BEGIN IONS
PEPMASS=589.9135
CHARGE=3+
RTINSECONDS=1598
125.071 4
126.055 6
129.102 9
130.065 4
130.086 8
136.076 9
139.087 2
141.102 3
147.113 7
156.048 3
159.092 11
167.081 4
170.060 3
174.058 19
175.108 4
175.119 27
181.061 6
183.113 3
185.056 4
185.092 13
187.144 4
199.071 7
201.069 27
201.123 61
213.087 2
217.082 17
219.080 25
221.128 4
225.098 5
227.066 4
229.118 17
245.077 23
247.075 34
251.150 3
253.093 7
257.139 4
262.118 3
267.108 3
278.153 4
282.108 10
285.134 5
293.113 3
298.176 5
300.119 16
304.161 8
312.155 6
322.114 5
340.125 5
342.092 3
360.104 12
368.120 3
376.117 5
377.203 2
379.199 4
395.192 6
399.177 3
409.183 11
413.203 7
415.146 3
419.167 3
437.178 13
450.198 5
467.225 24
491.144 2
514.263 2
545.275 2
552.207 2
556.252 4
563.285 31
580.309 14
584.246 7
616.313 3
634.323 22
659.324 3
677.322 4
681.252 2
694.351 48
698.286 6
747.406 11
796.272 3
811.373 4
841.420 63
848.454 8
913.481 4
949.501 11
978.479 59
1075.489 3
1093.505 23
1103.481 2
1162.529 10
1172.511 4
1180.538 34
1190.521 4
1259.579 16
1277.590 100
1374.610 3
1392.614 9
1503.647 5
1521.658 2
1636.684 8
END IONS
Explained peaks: 1277.590 (y10+), 841.420 (y6+), 978.479 (y7+), 694.351 (y5+), 247.075 (b2+), 1180.538 (y9+), 563.285 (y4-NH3+), 175.119 (y1+), 219.080 (a2+), 467.225 (y3+), 1093.505 (y8+), 245.077 (int DE), 217.082 (int DE-CO), 300.119 (int DPS), 1259.579 (y10-H2O+), 580.309 (y4+), 437.178 (int PSDH), 185.092 (int PS), 360.104 (int DED), 1162.529 (y9-H2O+), 282.108 (int DPS-H2O), 136.076 (Imm-Y), 1392.614 (y11+), 304.161 (y2+), 1636.684 (y13+), 253.093 (int DH), 584.246 (int PSDHF), 698.286 (int PSDHFN), 450.198 (y3-NH3+), 285.134 (int HF), 1503.647 (y12-H2O+), 340.125 (int SDH), 225.098 (int DH-CO), 322.114 (int SDH-H2O), 376.117 (b3+), 677.322 (y5-NH3+), 257.139 (int HF-CO), 167.081 (int PS-H2O), 227.066 (int DE-H2O), 1075.489 (y8-H2O+), 262.118 (int FN), 342.092 (int DED-H2O), 293.113 (int YE), 415.146 (int DPSD), 1374.610 (y11-H2O+), 399.177 (int HFN), 213.087 (int DP), 491.144 (b4+), 1521.658 (y12+)
Likeliest peptide: MDEDPSDHFNIYER (99%)
Calculated mass: 1766.7206 Da; Intensity explained: 67%; Backbone bonds with an ion: 13 of 13; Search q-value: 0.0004; Source protein: DnaJ protein, putative (PF3D7_0629200, C6KTC7); Taxon: Plasmodium falciparum; Neutral mass: 1766.719 Da
Further peaks fit a co-eluting peptide: DITTLAPSTMK/2 at m/z 589.31, with 147.113 (y1+), 229.118 (b2+), 278.153 (y2+), 379.199 (y3+), 634.323 (y6+), 747.406 (y7+), 848.454 (y8+), 949.501 (y9+)

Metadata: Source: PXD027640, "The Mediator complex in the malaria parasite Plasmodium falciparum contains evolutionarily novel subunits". Taxonomy: Plasmodium falciparum 3D7. Sample details: strain: 3D7; genotype: PfMed31 HA-tagged; treatment: bait: PfMed31-HA. Peptides were produced with trypsin as the protease. Acquisition instrument: Q Exactive.